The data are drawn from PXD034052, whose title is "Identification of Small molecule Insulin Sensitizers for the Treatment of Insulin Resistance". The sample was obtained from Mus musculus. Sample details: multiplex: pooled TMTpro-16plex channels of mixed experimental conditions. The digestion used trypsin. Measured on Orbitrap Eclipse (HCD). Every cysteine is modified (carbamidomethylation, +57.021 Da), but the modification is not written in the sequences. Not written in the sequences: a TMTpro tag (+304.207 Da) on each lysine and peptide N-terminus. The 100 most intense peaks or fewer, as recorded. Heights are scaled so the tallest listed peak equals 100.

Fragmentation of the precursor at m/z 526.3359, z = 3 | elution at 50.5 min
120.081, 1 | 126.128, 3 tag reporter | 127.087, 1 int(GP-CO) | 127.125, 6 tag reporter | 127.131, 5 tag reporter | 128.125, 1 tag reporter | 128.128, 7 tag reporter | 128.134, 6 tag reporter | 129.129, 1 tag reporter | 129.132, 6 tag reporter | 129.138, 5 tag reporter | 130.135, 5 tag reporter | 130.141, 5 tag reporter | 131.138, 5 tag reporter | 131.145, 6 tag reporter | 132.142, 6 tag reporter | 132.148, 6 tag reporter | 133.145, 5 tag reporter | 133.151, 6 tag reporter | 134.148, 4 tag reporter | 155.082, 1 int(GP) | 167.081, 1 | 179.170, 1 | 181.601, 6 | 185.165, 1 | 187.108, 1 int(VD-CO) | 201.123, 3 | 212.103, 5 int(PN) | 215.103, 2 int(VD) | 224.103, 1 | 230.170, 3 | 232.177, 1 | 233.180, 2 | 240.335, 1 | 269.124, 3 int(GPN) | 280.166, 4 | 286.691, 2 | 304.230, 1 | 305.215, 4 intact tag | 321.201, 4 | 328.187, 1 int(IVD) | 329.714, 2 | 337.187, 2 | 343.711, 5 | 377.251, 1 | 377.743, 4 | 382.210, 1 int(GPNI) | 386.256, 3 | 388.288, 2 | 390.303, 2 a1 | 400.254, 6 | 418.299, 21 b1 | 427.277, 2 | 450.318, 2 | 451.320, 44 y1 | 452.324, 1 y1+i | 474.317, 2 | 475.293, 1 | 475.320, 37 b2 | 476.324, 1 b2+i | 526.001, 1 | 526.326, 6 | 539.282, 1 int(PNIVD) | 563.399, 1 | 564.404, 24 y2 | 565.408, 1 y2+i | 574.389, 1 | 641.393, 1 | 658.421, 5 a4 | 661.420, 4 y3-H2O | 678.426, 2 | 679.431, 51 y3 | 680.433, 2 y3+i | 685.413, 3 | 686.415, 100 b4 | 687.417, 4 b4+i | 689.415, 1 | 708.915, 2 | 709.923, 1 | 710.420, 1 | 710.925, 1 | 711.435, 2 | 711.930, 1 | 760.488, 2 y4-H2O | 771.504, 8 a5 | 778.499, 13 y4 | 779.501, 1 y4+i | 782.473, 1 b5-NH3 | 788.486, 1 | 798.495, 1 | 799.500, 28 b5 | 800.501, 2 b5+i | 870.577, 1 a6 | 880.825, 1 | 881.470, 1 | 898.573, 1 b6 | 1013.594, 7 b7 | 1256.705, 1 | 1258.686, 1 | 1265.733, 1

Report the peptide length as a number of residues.
9 residues.

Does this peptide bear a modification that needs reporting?
None to report.

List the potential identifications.
#1 LGPNIVDLK, probability 0.99

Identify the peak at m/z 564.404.
Identity of m/z 564.404: y2 - the last 2 residues (LK), charge 1+.

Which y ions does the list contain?
y1, y2, y3 and y4.